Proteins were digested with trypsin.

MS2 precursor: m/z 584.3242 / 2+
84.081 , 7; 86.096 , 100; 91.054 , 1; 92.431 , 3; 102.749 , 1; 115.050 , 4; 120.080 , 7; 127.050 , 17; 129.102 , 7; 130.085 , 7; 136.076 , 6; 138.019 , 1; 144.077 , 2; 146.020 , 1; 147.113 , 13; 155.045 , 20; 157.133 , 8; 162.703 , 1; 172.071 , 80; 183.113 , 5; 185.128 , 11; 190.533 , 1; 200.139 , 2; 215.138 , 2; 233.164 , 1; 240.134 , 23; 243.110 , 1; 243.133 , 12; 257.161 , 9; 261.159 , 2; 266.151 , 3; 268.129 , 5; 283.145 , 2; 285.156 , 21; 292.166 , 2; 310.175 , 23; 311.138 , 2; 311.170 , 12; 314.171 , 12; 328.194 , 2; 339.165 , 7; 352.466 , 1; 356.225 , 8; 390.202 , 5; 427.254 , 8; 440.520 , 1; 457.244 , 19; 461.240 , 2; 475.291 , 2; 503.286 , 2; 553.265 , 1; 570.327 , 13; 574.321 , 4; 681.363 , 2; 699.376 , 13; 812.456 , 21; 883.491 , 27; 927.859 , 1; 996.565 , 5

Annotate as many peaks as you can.
147.113 = y1 +K; 310.175 = y2 +Y; 457.244 = y3 +F; 570.327 = y4 +L; 699.376 = y5 +E; 812.456 = y6 +L; 883.491 = y7 +A; 172.071 = b2 +GN; 285.156 = b3 +I; 129.102 = y1-H2O; 130.085 = y1-NH3; 292.166 = y2-H2O; 681.363 = y5-H2O; 155.045 = b2-NH3; 268.129 = b3-NH3; 339.165 = b4-NH3; 144.077 = a2; 257.161 = a3; 157.133 = int(IA-CO); 185.128 = int(IA); 215.138 = int(LE-CO); 233.164 = int(LF-CO); 243.133 = int(LE); 261.159 = int(LF); 283.145 = int(FY-CO); 311.138 = int(FY); 314.171 = int(ALE); 390.202 = int(ELF); 427.254 = int(IALE); 503.286 = int(LELF); 553.265 = int(ELFY); 84.081 = imm. K-NH3; 86.096 = imm. L/I; 120.080 = imm. F; 136.076 = imm. Y

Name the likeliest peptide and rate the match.
1) GNIALELFYK	confident

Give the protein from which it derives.
Peptidyl-prolyl cis-trans isomerase (ppiA, O25982, Helicobacter pylori), residues 28 to 37.

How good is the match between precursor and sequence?
The m/z calculates to 584.3241, so the error is +0.2 ppm.

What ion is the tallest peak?
The ion imm. L/I accounts for m/z 86.096: the immonium ion of leucine or isoleucine.